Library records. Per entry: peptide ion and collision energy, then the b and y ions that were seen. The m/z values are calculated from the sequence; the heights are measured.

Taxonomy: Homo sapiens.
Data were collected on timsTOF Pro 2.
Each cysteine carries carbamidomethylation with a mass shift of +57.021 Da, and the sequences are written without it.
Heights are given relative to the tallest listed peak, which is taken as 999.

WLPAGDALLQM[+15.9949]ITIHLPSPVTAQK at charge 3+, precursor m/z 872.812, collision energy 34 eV
300.171; I=741 [b2]
468.261; I=387 [b4]
827.462; I=528 [y8]
897.003; I=251 [y16++]
953.545; I=986 [y17++]
987.529; I=864 [b18++]
1075.088; I=999 [y20++]
1077.605; I=271 [y10]
1110.606; I=509 [y21++]
1159.133; I=709 [y22++]
1215.675; I=638 [y23++]
1325.692; I=406 [b12]

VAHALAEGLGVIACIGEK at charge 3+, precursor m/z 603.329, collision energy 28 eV
276.155; I=708 [y2]
308.172; I=847 [b3]
333.177; I=384 [y3]
445.244; I=741 [y8++]
446.261; I=582 [y4]
460.253; I=886 [b10++]
473.755; I=681 [y9++]
492.293; I=516 [b5]
509.788; I=615 [b11++]
563.330; I=364 [b6]
606.292; I=324 [y5]
677.329; I=999 [y6]
692.373; I=377 [b7]
749.394; I=602 [b8]
790.413; I=344 [y7]
862.478; I=761 [b9]
889.481; I=490 [y8]
919.500; I=576 [b10]
946.503; I=602 [y9]
1018.568; I=179 [b11]

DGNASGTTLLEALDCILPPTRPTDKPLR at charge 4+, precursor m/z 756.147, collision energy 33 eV
287.099; I=199 [b3]
445.168; I=172 [b5]
513.351; I=106 [y4]
639.370; I=999 [y11++]
695.912; I=189 [y12++]
752.454; I=265 [y13++]
817.369; I=155 [b9]
832.469; I=304 [y14++]
889.983; I=496 [y15++]
930.453; I=268 [b10]
946.525; I=503 [y16++]
982.043; I=394 [y17++]
1046.565; I=294 [y18++]
1103.107; I=232 [y19++]
1210.172; I=281 [y21++]
1277.732; I=30 [y11]

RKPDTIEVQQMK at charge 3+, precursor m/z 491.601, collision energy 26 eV
406.212; I=483 [y3]
420.732; I=999 [b7++]
497.283; I=557 [b4]
534.270; I=181 [y4]
598.325; I=597 [b10++]
598.331; I=329 [b5]
633.339; I=952 [y5]
711.415; I=537 [b6]
762.381; I=617 [y6]
840.457; I=221 [b7]
875.466; I=463 [y7]

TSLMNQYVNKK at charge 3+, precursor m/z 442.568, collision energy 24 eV
389.251; I=675 [y3]
512.766; I=934 [y8++]
547.254; I=555 [b5]
569.308; I=999 [y9++]
612.824; I=971 [y10++]
651.382; I=823 [y5]
675.313; I=629 [b6]
893.484; I=222 [y7]
1024.524; I=527 [y8]

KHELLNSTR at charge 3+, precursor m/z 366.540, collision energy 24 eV
363.199; I=999 [y3]
395.204; I=186 [b3]
477.242; I=578 [y4]
508.288; I=427 [b4]
590.326; I=241 [y5]
621.372; I=542 [b5]